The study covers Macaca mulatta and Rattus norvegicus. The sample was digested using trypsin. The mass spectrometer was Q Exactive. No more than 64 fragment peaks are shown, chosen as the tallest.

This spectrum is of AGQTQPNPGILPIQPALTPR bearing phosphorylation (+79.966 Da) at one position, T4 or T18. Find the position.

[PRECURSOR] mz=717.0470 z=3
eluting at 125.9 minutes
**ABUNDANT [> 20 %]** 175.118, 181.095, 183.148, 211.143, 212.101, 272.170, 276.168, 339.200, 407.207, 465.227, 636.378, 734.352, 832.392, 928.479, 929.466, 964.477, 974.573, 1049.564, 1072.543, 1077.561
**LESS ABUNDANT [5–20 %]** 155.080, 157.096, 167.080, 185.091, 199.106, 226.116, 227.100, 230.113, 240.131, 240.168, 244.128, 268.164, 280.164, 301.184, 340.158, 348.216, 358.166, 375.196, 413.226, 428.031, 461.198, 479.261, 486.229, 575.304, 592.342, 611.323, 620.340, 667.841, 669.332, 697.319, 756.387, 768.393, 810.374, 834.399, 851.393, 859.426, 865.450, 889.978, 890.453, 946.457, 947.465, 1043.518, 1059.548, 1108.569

T18 bears the modification, and the peptide is AGQTQPNPGILPIQPALT[Phospho]PR. The observation of y6 at 734.352, b10 at 964.477 and y9 at 1072.543 is consistent with T18 and inconsistent with T4.

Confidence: very likely
Ions assigned: PG internal 155.080, y1 175.118, LP-CO internal 183.148, LP internal 211.143, PN internal 212.101, QP internal 226.116, y3 2+ 227.100, QT internal 230.113, PGI internal 268.164, y2 272.170, PIQ internal 339.200, b4-H2O 340.158, b4 358.166, PNPGI internal 479.261, b5 486.229, PNPGIL internal 592.342, y6-H3PO4 636.378, b7 697.319, y6 734.352, b9 851.393, b10-H2O 946.457, b10-NH3 947.465, b10 964.477, y9-H3PO4 974.573, a11 1049.564, b11-H2O 1059.548, y9 1072.543, b11 1077.561